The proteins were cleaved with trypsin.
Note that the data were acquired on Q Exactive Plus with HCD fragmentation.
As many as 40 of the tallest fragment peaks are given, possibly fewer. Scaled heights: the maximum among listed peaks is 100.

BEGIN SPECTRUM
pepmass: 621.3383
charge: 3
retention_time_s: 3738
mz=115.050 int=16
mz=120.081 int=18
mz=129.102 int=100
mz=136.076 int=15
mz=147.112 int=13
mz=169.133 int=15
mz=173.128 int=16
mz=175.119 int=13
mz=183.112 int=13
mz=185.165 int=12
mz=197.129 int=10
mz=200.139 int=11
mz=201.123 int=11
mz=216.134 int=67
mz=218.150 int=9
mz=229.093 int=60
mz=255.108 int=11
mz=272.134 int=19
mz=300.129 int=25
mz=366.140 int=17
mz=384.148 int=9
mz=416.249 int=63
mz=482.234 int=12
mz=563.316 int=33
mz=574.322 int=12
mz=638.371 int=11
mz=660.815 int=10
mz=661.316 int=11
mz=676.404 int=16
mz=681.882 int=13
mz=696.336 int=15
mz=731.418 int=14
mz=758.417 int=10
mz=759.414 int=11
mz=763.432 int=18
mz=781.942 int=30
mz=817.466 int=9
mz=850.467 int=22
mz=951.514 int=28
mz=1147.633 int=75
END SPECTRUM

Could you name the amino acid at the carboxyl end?
K (lysine).

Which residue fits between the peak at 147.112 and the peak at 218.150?
The difference is 71.038, which corresponds to alanine (A), residue mass 71.037.

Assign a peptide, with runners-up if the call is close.
GGNATVSKPVTSSLFPTAK - 0.99

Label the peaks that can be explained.
b2 at 115.050, Imm-F at 120.081, y1-18 at 129.102, y1 at 147.112, internal PV-28 at 169.133, internal PV at 197.129, y2-18 at 200.139, y2-17 at 201.123, internal SK at 216.134, y2 at 218.150, b3 at 229.093, a4 at 272.134, b4 at 300.129, b5-17 at 384.148, y4 at 416.249, b6-18 at 482.234, y5 at 563.316, y11^2+ at 574.322, y12^2+ at 638.371, y6 at 676.404, y13^2+ at 681.882, y14^2+ at 731.418, y7 at 763.432, y15^2+ at 781.942, y16^2+ at 817.466, y8 at 850.467, y9 at 951.514, y11 at 1147.633

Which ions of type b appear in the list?
b2, b3 and b4.

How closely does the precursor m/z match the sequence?
The calculated m/z comes out at 621.3388, for an error of -0.8 ppm.

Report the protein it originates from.
Protein transport protein sec16 (AXG93_2490s1400, A0A176W5R0), residues 1476 to 1494.